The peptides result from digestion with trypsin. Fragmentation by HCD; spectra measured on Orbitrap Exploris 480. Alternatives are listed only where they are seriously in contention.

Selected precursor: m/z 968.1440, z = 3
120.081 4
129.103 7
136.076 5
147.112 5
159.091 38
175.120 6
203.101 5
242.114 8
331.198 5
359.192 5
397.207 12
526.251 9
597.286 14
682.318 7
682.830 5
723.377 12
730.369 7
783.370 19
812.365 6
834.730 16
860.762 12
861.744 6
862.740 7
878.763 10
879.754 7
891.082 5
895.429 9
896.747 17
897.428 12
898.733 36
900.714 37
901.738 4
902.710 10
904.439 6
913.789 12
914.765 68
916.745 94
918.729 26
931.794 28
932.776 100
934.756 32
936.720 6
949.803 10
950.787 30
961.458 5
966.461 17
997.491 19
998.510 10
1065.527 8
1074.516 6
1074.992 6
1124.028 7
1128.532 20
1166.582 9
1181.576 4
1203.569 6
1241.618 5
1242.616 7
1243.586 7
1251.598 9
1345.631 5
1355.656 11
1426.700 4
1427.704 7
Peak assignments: 147.112 = y1+ +K | 783.370 = y6+ | 997.491 = y8+ +TL | 1128.532 = y9+ +M | 1241.618 = y10+ +L | 1355.656 = y11+ +N | 1426.700 = y12+ +A | 203.101 = b2+ +TT | 359.192 = b4+ +GV | 730.369 = b8+ | 904.439 = b10+ +SS | 129.103 = y1-H2O+ | 242.114 = b3-H2O+ | 1345.631 = b15-H2O+ | 331.198 = a4+ | 136.076 = imm Y | 159.091 = imm W | 1242.616 = y10+ iso1
Call: TTGVSGNLSSVGSDTLANLMTLW[Oxidation]AE[Methyl]GYK
ID confidence: 40%
Alternative assignments: another sequence or form 60%
Measured neutral mass: 2901.410 Da